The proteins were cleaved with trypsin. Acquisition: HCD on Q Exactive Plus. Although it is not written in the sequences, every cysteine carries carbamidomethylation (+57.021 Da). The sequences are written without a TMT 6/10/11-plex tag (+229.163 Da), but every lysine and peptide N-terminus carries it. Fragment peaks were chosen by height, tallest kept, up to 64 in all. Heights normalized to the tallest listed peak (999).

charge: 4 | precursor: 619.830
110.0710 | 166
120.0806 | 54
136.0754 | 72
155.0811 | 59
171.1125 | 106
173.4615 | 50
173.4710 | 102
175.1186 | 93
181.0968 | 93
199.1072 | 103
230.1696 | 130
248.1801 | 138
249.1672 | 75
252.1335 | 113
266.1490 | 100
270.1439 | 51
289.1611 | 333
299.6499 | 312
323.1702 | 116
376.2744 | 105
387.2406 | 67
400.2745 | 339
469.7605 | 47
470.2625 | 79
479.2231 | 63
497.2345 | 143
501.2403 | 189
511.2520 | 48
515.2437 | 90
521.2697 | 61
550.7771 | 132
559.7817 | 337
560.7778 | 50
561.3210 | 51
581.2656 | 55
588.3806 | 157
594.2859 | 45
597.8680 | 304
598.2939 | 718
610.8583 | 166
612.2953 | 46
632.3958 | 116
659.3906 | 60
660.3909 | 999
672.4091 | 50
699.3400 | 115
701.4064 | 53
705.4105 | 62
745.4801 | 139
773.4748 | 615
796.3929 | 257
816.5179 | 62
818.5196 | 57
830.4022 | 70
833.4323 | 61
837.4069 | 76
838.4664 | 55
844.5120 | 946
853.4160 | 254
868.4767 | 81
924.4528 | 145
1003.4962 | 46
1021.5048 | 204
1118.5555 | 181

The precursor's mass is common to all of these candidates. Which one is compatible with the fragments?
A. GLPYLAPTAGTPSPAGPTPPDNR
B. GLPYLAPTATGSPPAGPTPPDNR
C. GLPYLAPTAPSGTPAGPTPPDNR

Final answer: B, GLPYLAPTATGSPPAGPTPPDNR.

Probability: 0.99
Marked peaks:
imm(Y): 136.0754
int(GP): 155.0811
int(PT-CO): 171.1125
y1: 175.1186
int(PT-H2O): 181.0968
int(PT): 199.1072
intact tag: 230.1696
int(APT-H2O): 252.1335
int(PPA): 266.1490
int(APT): 270.1439
y2: 289.1611
y5 2+: 299.6499
int(PPAG): 323.1702
b2: 400.2745
y4: 501.2403
y10 2+: 511.2520
int(PTATGS): 515.2437
int(PPAGPT): 521.2697
y11-H2O 2+: 550.7771
y11 2+: 559.7817
y5-NH3: 581.2656
y5: 598.2939
a4: 632.3958
b4: 660.3909
y6: 699.3400
a5: 745.4801
b5: 773.4748
y7: 796.3929
a6: 816.5179
b6: 844.5120
y8: 853.4160
y9: 924.4528
y10-H2O: 1003.4962
y10: 1021.5048
y11: 1118.5555